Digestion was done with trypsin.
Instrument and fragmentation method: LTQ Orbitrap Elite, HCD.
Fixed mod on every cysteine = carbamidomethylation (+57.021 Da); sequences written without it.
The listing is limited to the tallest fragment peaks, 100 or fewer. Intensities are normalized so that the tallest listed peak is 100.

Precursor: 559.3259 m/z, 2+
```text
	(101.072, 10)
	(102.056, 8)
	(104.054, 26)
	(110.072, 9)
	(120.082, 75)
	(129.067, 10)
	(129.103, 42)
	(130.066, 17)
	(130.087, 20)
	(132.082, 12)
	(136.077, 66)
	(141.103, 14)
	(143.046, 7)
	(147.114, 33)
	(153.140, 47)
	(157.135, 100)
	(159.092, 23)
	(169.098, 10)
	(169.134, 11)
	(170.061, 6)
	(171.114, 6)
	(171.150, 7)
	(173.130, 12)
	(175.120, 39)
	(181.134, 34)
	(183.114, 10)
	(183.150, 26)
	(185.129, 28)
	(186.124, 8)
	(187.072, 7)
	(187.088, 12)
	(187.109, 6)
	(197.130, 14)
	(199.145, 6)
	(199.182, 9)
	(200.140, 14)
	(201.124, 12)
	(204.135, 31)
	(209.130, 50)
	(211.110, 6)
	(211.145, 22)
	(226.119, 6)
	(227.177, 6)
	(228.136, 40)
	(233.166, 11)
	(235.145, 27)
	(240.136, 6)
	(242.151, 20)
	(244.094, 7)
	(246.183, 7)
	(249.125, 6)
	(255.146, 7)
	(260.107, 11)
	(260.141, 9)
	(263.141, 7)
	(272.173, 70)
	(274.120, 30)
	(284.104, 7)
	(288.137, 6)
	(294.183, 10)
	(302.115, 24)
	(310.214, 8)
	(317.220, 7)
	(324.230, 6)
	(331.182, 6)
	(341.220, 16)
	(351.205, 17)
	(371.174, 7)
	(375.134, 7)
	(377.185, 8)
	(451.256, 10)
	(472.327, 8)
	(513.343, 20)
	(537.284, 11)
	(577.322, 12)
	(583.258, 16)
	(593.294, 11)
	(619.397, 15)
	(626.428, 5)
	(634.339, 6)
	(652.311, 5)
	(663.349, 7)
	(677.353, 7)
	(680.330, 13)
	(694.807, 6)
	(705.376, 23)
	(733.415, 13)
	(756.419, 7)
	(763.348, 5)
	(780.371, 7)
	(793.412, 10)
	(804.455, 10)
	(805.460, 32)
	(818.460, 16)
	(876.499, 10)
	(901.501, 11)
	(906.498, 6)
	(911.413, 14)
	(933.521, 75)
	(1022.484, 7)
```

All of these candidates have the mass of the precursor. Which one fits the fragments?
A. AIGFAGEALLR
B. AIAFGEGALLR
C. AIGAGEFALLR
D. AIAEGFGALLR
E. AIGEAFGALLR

Option: C; peptide: AIGAGEFALLR.

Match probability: 0.99
Marked peaks: 157.135 is a2+ | 120.082 is imm F | 933.521 is y9+ | 175.120 is y1+ | 805.460 is y7+ | 185.129 is b2+ | 242.151 is b3+ | 619.397 is y5+ | 876.499 is y8+ | 472.327 is y4+ | 102.056 is imm E
Further peaks fit a co-eluting peptide: YVNIIPVIGK/2 at m/z 558.35, with 147.114 is y1+ | 204.135 is y2+ | 263.141 is b2+ | 317.220 is y3+ | 377.185 is b3+ | 513.343 is y5+ | 626.428 is y6+